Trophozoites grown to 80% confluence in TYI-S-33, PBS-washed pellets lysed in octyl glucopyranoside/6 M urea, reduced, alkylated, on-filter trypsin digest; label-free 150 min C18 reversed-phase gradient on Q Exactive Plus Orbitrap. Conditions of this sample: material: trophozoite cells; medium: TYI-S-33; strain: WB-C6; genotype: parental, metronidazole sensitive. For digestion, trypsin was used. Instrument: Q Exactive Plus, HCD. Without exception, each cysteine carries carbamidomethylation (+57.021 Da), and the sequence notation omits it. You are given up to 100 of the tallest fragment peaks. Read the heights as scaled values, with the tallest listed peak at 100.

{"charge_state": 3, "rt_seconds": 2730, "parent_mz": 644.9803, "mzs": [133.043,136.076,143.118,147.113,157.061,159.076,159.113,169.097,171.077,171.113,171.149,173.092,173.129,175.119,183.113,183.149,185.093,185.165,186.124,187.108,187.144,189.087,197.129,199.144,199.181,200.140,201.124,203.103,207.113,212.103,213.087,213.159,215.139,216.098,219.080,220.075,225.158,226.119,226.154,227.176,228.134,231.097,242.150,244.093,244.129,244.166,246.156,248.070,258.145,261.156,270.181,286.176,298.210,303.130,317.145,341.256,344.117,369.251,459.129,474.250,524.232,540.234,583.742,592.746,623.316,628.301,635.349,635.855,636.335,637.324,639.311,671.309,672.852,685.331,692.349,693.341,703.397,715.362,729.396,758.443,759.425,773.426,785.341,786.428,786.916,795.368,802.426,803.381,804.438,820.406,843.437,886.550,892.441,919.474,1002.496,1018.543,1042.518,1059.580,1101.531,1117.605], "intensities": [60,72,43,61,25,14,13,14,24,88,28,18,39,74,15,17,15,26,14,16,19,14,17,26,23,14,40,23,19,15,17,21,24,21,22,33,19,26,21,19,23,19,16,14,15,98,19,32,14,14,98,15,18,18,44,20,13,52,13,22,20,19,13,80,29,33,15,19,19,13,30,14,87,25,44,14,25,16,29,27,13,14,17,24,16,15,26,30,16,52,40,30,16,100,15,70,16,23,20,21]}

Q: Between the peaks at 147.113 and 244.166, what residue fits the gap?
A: Gap 97.053: proline (P), residue mass 97.053.

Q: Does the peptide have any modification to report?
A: No, there is none to report.

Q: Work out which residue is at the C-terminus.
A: The residue is lysine (K).

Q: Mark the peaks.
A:
147.11  y1
244.17  y2
187.11  y3^2
715.36  y7
623.32  y11^2
672.85  y12^2
729.40  y13^2
843.44  y15^2
248.07  b2
226.15  y2-H2O
459.13  b4-NH3
133.04  a1
220.08  a2
639.31  prec-NH3^3

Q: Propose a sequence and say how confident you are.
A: CSNNIVCTLRPSGTEPK
Conf.: 99%
Not ruled out: none in contention